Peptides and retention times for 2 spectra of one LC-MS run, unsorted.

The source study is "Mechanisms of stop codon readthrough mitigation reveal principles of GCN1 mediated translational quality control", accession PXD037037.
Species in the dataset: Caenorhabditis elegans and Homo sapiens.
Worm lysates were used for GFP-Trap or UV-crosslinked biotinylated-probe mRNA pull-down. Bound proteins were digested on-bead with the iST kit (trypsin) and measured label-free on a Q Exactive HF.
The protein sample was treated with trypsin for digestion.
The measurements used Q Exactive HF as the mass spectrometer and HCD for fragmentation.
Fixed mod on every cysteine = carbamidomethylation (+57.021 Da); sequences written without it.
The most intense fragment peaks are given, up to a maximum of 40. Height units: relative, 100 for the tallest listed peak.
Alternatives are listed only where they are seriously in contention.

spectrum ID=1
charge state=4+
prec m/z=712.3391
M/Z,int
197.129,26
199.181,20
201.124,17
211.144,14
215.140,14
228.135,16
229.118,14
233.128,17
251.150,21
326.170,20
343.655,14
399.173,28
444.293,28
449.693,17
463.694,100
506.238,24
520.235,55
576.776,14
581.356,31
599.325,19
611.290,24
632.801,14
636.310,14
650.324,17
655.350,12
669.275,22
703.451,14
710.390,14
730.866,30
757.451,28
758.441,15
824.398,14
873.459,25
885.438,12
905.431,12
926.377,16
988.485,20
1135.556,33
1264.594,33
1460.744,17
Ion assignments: 444.29 = y4, 581.36 = y5 +H, 710.39 = y6 +E, 873.46 = y7 +Y, 988.49 = y8 +D, 1135.56 = y9 +F, 1264.59 = y10 +E, 632.80 = y10++, 730.87 = y12++ +PV, 669.28 = b5, 399.17 = b6++ +Q, 926.38 = b7 +E, 463.69 = b7++, 520.24 = b8++ +L, 576.78 = b9++ +L, 611.29 = b10-H2O++, 197.13 = int. PV, 201.12 = int. LS, 229.12 = int. VE, 326.17 = int. PVE
Best match: MN[+0.9840]REHQELLSM[+15.9949]PVEFDYEHGLVR (probable)
tR = 116.5 min

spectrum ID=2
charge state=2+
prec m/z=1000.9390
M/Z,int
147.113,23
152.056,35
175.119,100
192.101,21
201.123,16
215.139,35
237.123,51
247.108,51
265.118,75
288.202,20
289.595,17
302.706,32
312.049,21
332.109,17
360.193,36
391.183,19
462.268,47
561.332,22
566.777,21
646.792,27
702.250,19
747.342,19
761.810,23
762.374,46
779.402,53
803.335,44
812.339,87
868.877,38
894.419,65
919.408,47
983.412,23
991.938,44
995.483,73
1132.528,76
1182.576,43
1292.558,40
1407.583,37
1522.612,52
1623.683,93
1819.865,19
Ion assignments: 175.12 = y1 +R, 462.27 = y4 +STV, 561.33 = y5 +V, 779.40 = y6 +W[+31.9898], 894.42 = y7 +D, 995.48 = y8 +T, 1132.53 = y9 +H, 566.78 = y9++, 1292.56 = y10 +C, 646.79 = y10++, 1407.58 = y11 +D, 1522.61 = y12 +D, 761.81 = y12++, 1623.68 = y13 +T, 812.34 = y13++, 868.88 = y14++ +I, 919.41 = y15++ +T, 265.12 = b2 +YT, 762.37 = y6-NH3, 803.34 = y13-H2O++, 247.11 = b2-H2O, 360.19 = b3-H2O, 237.12 = a2, 991.94 = precursor-H2O++, 201.12 = int. TV, 215.14 = int. TI, 332.11 = int. TDD
Best match: YTITDDCHTDW[+31.9898]VSTVR (probable)
tR = 84.4 min